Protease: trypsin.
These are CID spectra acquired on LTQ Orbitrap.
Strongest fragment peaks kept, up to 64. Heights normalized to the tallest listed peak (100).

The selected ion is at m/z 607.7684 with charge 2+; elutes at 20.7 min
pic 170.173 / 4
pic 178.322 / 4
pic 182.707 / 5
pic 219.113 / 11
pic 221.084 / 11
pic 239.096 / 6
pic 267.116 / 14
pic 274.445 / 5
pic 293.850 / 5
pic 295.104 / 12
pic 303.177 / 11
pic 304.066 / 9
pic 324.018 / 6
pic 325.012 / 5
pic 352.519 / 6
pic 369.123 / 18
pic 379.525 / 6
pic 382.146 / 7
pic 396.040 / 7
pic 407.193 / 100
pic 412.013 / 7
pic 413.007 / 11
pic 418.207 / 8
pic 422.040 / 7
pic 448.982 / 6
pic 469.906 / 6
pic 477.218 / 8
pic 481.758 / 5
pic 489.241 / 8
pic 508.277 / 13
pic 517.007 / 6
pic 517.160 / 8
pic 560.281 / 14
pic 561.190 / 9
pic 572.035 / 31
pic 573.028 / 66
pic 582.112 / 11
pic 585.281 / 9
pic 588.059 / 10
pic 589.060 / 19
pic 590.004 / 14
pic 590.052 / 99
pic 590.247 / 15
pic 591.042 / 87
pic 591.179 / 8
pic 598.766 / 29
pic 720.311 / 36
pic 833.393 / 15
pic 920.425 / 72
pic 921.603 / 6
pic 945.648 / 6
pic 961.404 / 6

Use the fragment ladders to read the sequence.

Precursor (2+) at m/z 607.7684: neutral mass 1213.522 Da.

y ions read from the C-terminal end; the starting point is water plus a proton (19.018):
y2 303.177: +284.159 = tentatively Q + R, order unknown
y3 418.207: +115.030 = D
y4 489.241: +71.034 = A
y5 560.281: +71.040 = A
y6 720.311: +160.030 = C(+57.02)
y7 833.393: +113.082 = L/I
y8 920.425: +87.032 = S
Mass difference, last y ion to MH+: 294.10 = tentatively F + M(+15.99), or M + Y, order unknown

Putting the steps together: [294.10 Da]SLC[Carbamidomethyl]AAD[284.159 Da]. This is not a full sequence. L = Leu or Ile.

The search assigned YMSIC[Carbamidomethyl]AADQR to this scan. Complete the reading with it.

YM accounts for the 294.10 gap (calc. 294.104).
QR accounts for the 284.159 gap (calc. 284.160).
Calculated mass 1213.522 Da; observed 1213.522 Da.

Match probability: 0.99
Fragment ions: y8 920.425 | y6 720.311 | precursor-H2O 2+ 598.766 | y7 833.393 | a2 267.116 | y5 560.281 | y2 303.177 | b4-H2O 477.218 | y3 418.207 | y4 489.241 | b3 382.146